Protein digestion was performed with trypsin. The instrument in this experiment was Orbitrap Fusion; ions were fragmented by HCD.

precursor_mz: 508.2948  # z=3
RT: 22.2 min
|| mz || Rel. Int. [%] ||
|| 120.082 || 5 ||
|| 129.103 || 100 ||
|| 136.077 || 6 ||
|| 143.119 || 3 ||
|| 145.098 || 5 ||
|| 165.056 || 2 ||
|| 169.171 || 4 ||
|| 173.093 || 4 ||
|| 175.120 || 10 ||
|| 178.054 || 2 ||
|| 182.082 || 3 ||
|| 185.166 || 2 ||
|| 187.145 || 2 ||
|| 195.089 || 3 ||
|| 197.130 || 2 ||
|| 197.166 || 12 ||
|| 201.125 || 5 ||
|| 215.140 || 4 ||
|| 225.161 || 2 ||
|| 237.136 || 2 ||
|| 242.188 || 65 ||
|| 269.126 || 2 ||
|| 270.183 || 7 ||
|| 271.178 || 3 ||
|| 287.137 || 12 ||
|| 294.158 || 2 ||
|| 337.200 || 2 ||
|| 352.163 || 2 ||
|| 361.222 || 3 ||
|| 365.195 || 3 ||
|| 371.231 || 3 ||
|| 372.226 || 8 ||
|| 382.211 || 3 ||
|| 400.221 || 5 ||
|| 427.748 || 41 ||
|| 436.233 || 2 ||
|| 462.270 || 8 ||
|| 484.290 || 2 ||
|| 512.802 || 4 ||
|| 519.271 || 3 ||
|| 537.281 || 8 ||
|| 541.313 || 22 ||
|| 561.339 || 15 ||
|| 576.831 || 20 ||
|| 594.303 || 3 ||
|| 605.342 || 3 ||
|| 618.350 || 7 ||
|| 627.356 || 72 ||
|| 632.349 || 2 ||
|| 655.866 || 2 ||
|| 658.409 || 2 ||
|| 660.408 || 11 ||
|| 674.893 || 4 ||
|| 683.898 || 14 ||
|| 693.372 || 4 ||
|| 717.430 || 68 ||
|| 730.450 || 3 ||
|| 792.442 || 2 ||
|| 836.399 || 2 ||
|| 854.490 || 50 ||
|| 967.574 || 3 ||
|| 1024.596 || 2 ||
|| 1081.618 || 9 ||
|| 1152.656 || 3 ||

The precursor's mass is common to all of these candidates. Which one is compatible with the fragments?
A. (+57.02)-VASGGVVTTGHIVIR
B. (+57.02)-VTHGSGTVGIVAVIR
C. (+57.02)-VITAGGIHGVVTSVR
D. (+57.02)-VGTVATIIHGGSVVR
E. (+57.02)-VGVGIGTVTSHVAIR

Choose C, (+57.02)-VITAGGIHGVVTSVR. Count the b and y ions that match: 5 for A, 4 for B, 21 for C, 3 for D and 4 for E.

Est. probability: 85%
Explained peaks: 129.103 a1 | 145.098 int(TA-CO) | 173.093 int(TA) | 175.120 y1 | 187.145 int(IT-CO) | 195.089 int(HG) | 197.130 int(IT-H2O) | 201.125 int(VT) | 215.140 int(IT) | 242.188 a2 | 270.183 b2 | 287.137 int(TAGG) | 294.158 int(HGV) | 361.222 y3 | 365.195 int(GGIH) | 371.231 b3 | 427.748 y8 2+ | 462.270 y4 | 484.290 y9 2+ | 512.802 y10 2+ | 541.313 y11 2+ | 561.339 y5 | 576.831 y12 2+ | 618.350 y13-H2O 2+ | 627.356 y13 2+ | 660.408 y6 | 674.893 b14 2+ | 683.898 y14 2+ | 717.430 y7 | 854.490 y8 | 967.574 y9 | 1024.596 y10 | 1081.618 y11 | 1152.656 y12